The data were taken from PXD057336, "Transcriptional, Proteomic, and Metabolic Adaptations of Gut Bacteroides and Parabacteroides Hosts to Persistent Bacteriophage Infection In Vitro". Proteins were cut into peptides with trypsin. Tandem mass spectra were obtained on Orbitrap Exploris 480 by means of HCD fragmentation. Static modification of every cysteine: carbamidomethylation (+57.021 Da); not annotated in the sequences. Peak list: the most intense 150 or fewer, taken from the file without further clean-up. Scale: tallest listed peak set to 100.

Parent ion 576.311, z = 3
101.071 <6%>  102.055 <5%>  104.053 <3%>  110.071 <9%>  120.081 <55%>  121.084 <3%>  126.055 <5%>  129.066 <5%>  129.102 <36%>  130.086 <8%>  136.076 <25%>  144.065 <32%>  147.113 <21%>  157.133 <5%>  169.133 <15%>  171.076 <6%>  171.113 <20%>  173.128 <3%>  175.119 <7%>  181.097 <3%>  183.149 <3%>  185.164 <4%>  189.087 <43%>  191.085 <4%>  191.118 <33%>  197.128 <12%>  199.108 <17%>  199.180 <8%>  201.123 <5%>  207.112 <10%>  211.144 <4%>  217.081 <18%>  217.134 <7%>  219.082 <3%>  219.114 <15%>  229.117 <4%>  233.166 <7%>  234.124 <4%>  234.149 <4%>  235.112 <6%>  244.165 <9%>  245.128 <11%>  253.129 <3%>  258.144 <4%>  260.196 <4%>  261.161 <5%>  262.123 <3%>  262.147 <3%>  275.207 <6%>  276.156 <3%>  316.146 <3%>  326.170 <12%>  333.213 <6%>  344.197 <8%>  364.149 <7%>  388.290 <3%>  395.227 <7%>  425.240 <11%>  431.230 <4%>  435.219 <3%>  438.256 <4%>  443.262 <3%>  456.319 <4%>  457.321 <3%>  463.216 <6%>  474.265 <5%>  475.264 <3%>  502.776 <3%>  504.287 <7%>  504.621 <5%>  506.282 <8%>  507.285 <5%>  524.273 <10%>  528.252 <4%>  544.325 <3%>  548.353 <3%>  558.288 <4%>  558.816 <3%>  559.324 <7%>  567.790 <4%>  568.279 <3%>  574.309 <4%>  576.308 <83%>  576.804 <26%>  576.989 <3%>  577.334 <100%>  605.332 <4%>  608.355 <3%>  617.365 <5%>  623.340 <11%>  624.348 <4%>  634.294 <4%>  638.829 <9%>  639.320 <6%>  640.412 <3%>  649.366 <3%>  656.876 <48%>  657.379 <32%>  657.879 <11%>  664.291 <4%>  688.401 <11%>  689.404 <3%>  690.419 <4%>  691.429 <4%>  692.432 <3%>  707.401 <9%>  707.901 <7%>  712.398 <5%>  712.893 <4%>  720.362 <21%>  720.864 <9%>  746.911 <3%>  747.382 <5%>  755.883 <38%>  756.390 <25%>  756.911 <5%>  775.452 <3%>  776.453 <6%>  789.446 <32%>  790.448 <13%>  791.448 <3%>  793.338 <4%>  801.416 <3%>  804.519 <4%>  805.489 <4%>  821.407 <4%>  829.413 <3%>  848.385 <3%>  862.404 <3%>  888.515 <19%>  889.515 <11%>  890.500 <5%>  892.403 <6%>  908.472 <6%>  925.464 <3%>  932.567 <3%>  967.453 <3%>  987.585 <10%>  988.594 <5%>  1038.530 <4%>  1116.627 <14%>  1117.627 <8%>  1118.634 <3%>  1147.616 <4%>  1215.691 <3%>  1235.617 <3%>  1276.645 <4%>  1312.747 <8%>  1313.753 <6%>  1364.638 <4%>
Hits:
1) DTPTPVEVVTANDIKK (confidence 0.99)
Modifications: none
Theoretical neutral mass: 1725.9149 Da
Matched intensity: 33%
Bond coverage: 13 of 15
Order taken from the database: D1-T2, N12-D13
Fragment matches:
m/z 147.113: y1
m/z 275.207: y2
m/z 388.290: y3
m/z 617.365: y5
m/z 688.401: y6
m/z 789.446: y7
m/z 395.227: y7++
m/z 888.515: y8
m/z 987.585: y9
m/z 1116.627: y10
m/z 558.816: y10++
m/z 1215.691: y11
m/z 608.355: y11++
m/z 1312.747: y12
m/z 656.876: y12++
m/z 707.401: y13++
m/z 504.287: y14+++
m/z 217.081: b2
m/z 129.102: y1-H2O
m/z 130.086: y1-NH3
m/z 821.407: b8-H2O
m/z 189.087: a2
m/z 326.170: PVE internal
m/z 425.240: PVEV internal
m/z 524.273: PTPVE internal
m/z 623.340: PTPVEV internal
m/z 102.055: imm(E)
m/z 504.621: y14+++ 13C
m/z 624.348: PTPVEV internal 13C
m/z 657.379: y12++ 13C
m/z 657.879: y12++ 13C2
m/z 689.404: y6 13C
m/z 707.901: y13++ 13C
m/z 790.448: y7 13C
m/z 791.448: y7 13C2
m/z 889.515: y8 13C
m/z 988.594: y9 13C
m/z 1117.627: y10 13C
m/z 1118.634: y10 13C2
m/z 1313.753: y12 13C